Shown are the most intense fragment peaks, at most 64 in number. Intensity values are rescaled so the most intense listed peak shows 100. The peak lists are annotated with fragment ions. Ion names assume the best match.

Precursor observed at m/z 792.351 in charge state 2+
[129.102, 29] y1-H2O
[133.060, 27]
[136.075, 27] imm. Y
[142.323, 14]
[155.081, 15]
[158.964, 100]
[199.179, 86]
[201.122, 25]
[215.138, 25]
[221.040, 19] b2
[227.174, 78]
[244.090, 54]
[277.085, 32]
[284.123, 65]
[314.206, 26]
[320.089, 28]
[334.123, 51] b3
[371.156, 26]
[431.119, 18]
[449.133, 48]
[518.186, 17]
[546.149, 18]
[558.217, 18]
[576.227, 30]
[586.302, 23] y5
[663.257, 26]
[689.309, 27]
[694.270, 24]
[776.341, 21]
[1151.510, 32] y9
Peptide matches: {"AC[+45.9877]IVYTWDHQSSK": 0.90}
Mods: methylthio (MMTS) blocking on C2
Formula: C69H102N18O21S2
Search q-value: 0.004
Taxon: Saccharomyces cerevisiae
Measured neutral mass: 1582.687 Da
Order not fixed by the main ion series: A1-C2, Y5-D8, H9-K13

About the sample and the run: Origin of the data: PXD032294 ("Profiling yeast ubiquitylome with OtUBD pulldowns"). The sample was sourced from Saccharomyces cerevisiae. Conditions of this sample: material: whole cell lysate, affinity pulldown eluate; medium: YPD; time: mid-exponential phase. Protease used: trypsin. Spectra from Q Exactive.